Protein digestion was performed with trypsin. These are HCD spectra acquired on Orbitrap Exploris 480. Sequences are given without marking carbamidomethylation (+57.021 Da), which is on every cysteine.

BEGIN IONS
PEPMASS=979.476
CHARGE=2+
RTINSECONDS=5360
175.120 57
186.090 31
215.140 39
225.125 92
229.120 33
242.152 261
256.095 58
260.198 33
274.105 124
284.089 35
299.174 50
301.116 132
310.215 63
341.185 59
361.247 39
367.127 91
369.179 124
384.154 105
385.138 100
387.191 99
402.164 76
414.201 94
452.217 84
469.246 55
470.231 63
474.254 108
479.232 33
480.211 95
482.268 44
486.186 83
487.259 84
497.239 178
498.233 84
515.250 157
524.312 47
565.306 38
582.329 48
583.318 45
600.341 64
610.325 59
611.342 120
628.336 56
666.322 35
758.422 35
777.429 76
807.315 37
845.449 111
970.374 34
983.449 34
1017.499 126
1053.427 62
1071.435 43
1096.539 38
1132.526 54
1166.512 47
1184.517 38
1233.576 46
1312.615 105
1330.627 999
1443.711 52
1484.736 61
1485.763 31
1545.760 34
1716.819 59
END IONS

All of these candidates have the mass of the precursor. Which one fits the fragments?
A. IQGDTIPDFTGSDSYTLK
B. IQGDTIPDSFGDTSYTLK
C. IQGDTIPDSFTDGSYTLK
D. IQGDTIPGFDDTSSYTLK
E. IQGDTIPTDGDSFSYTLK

Candidate E.

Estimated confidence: very strong
Labelled peaks: 186.090 [internal-QG] | 215.140 [internal-TI] | 225.125 [b2-NH3] | 242.152 [b2] | 256.095 [internal-GDT-H2O] | 260.198 [y2] | 274.105 [internal-GDT] | 299.174 [b3] | 301.116 [internal-QGD] | 361.247 [y3] | 387.191 [internal-GDTI] | 402.164 [internal-QGDT] | 414.201 [b4] | 486.186 [internal-PTDGD] | 497.239 [b5-H2O] | 515.250 [b5] | 524.312 [y4] | 600.341 [a6] | 610.325 [b6-H2O] | 611.342 [y5] | 628.336 [b6] | 758.422 [y6] | 845.449 [y7] | 1017.499 [y9] | 1132.526 [y10] | 1233.576 [y11] | 1312.615 [y12-H2O] | 1330.627 [y12] | 1443.711 [y13] | 1716.819 [y16]